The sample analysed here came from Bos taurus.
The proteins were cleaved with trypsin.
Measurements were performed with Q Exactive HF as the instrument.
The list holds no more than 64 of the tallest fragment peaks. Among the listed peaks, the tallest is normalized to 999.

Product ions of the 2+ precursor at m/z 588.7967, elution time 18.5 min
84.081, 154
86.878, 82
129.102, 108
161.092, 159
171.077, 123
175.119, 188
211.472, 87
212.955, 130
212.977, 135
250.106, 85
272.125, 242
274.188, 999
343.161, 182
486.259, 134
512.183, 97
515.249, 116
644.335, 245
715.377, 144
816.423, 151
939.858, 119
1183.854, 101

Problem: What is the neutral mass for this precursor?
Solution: 1175.579 Da, the result of (m/z minus 1.00728) times 2.

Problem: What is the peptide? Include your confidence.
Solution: TSTATAASPN[+0.9840]VR (0.99)

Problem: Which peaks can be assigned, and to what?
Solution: 175.119: y1; 274.188: y2; 644.335: y6; 715.377: y7; 816.423: y8; 171.077: b2-H2O; 272.125: b3-H2O; 343.161: b4-H2O; 515.249: b6-H2O; 161.092: a2

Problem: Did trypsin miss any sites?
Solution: No, none.

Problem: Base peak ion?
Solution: For m/z 274.188, the assignment is y2: the last 2 residues (VR), charge 1+.

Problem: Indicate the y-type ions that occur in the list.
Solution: y1, y2, y6, y7 and y8.

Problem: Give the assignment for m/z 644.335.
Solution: At m/z 644.335 the ion is y6, which denotes the last 6 residues (ASPNVR), charge 1+.